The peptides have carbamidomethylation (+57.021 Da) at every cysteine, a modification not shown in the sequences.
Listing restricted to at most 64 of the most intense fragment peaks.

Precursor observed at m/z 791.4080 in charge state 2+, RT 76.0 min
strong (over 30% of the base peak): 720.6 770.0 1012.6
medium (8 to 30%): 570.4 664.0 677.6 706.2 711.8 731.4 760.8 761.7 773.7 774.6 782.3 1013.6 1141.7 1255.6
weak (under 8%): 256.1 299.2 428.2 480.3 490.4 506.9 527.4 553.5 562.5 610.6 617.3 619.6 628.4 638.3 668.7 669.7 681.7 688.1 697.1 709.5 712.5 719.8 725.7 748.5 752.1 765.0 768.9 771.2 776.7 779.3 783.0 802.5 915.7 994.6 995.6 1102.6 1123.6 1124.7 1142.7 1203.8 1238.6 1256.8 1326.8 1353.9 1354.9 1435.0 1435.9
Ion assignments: [(480.3, "y4"), (617.3, "y5 +H"), (731.4, "y6 +N"), (802.5, "y7 +A"), (1012.6, "y9 +PL"), (506.9, "y9^2"), (1141.7, "y10 +E"), (1255.6, "y11 +N"), (628.4, "y11^2"), (1326.8, "y12 +A"), (664.0, "y12^2"), (720.6, "y13^2 +L"), (256.1, "b2 +(+43.01)-VL"), (570.4, "b5 +ANE"), (1102.6, "b10"), (1203.8, "b11 +T"), (994.6, "y9-18"), (995.6, "y9-17"), (1123.6, "y10-18"), (1238.6, "y11-17"), (553.5, "b5-17"), (782.3, "parent-18^2"), (1013.6, "y9+i"), (1142.7, "y10+i"), (1256.8, "y11+i")]
Top candidate: (+43.01)-VLANEPLANHTTMK [85%] or anything else [15%]
Error: +2.1 ppm; Matched intensity: 56%; Bonds covered: 10 of 13; From protein: UDP-N-acetylenolpyruvoylglucosamine reductase (murB, P18579); Species: Bacillus subtilis

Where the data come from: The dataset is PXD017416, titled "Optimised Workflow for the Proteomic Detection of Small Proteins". The sample derives from Bacillus subtilis subsp. subtilis str. 168. Conditions of this sample: strain: 168 trp+; material: cells; extract: Lys-C digest; method: LTQ Orbitrap Elite, CID. Dissociation method: CID. Fragment masses are of low resolution, good to about 0.5 m/z.